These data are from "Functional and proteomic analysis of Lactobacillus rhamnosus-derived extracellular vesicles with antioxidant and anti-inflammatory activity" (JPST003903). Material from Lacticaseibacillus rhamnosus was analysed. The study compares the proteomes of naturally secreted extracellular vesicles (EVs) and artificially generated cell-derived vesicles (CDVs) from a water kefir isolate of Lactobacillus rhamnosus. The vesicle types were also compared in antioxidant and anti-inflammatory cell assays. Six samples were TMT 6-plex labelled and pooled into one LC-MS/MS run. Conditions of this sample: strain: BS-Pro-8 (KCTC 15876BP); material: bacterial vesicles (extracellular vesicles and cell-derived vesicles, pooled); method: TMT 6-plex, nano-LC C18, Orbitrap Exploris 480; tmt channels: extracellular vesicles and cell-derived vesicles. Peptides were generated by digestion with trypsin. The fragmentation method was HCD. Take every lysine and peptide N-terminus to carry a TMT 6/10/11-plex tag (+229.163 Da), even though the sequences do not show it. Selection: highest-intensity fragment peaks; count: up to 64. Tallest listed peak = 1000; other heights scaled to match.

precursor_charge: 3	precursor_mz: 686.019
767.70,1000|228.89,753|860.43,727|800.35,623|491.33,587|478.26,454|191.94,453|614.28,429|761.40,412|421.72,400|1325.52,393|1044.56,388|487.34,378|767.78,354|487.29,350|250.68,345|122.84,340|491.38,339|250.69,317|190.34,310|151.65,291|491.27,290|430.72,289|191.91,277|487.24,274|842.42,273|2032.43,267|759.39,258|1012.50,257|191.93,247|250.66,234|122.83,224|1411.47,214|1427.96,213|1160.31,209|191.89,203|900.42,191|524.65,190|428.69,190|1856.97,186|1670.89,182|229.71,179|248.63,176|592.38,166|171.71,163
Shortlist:
- NQSEATLALVADGMGGHR (0.90)
PTMs: only the fixed ones | Formula: C82[13C]4H143N26[15N]O29S | Calculated monoisotopic mass: 2055.0370 Da | Cleavages seen: 5 of 17 | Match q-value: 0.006 | Precursor neutral mass: 2055.035 Da | Order not fixed by the main ion series: N1-A5, L7-A8, L9-V10, A11-D12, G13-R18
Peak identities:
767.70,1000 unassigned|228.89,753 unassigned|860.43,727 b6|800.35,623 y8|491.33,587 unassigned|478.26,454 unassigned|191.94,453 unassigned|614.28,429 y6|761.40,412 unassigned|421.72,400 unassigned|1325.52,393 unassigned|1044.56,388 b8|487.34,378 unassigned|767.78,354 unassigned|487.29,350 unassigned|250.68,345 unassigned|122.84,340 unassigned|491.38,339 unassigned|250.69,317 unassigned|190.34,310 unassigned|151.65,291 unassigned|491.27,290 unassigned|430.72,289 unassigned|191.91,277 unassigned|487.24,274 unassigned|842.42,273 b6-H2O|2032.43,267 unassigned|759.39,258 b5|1012.50,257 y10|191.93,247 unassigned|250.66,234 unassigned|122.83,224 unassigned|1411.47,214 unassigned|1427.96,213 unassigned|1160.31,209 unassigned|191.89,203 unassigned|900.42,191 unassigned|524.65,190 unassigned|428.69,190 unassigned|1856.97,186 unassigned|1670.89,182 unassigned|229.71,179 unassigned|248.63,176 unassigned|592.38,166 unassigned|171.71,163 unassigned